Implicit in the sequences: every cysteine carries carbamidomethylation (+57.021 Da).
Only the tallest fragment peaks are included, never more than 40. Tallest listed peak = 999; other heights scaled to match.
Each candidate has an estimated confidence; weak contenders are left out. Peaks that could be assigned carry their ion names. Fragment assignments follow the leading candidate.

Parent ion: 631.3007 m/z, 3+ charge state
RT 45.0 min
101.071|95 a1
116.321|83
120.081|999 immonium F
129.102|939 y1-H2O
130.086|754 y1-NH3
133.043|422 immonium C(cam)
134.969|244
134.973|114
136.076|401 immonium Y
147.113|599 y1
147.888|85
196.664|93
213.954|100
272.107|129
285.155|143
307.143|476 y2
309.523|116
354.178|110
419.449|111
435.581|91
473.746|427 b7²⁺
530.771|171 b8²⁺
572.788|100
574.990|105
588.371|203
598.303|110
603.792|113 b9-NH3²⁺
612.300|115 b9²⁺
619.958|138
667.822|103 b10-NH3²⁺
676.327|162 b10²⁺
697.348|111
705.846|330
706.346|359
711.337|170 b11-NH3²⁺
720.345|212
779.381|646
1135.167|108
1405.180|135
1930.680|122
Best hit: QLRNYRDNYQSFCK
How sure: fairly high
Molecular formula: C81H122N26O25S
Calculated monoisotopic mass: 1890.8795 Da
Error: +0.4 ppm
Intensity explained: 59%
Bonds covered: 6 of 13
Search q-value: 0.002
Taxon: Mus musculus
Precursor neutral mass: 1890.880 Da

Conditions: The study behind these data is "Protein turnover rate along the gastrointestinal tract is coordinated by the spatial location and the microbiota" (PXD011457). organism=Mus musculus. Sample details: fraction: SAX fraction pH 11. Enzyme used for proteolysis: trypsin. The fragmentation method was HCD.